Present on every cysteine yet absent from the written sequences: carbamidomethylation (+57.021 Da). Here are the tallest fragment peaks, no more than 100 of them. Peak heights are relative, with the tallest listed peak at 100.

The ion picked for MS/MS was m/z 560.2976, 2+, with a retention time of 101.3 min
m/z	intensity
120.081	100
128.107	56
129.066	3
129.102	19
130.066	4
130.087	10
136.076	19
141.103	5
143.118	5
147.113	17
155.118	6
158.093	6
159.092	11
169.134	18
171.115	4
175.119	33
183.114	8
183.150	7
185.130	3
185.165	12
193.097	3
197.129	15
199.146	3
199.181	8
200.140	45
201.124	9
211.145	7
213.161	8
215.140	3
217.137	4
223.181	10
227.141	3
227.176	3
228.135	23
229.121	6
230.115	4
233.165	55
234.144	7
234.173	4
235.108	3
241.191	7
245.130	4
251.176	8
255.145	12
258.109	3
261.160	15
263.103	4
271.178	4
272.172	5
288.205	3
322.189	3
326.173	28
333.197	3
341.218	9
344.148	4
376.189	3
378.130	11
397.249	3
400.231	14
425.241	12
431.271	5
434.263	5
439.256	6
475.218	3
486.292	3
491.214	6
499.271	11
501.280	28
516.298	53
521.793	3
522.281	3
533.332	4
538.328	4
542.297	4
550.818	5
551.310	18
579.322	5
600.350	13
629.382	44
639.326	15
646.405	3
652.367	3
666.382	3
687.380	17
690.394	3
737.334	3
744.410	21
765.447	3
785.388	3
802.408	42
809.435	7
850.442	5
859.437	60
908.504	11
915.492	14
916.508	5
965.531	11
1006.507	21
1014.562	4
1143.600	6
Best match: LFDDIPMIR
ID confidence: almost certain, 99%
Competing matches: none close
Modifications: none; Monoisotopic mass: 1118.5794 Da; Precursor mass error: +1.1 ppm; Share of listed intensity explained: 40%; Backbone bonds with an ion: 7 of 8; Protein's organism: Bombyx mori; Precursor neutral mass: 1118.581 Da; Order not fixed by the main ion series: P6-M7
Explained peaks:
Imm-F: 120.081
y7: 859.437
a2: 233.165
y4: 516.298
y5: 629.382
y1: 175.119
int(DIP): 326.173
y8: 1006.507
y6: 744.410
b2: 261.160
int(FDD): 378.130
y4-NH3: 499.271
y1-NH3: 158.093
b4: 491.214
y2-NH3: 271.178
int(DDI): 344.148
y2: 288.205
b3: 376.189

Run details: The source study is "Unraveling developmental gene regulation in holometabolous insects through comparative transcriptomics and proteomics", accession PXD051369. The sample under study is from Bombyx mori. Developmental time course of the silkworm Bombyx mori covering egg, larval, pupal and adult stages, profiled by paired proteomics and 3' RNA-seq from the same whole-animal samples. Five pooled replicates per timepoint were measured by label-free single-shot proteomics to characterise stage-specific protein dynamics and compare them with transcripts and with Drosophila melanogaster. Conditions of this sample: material: whole animal; time: pupa, day 3 post-pupation; stage: pupa. Enzymatic digestion was performed using trypsin. Fragmentation by HCD; spectra measured on Orbitrap Exploris 480.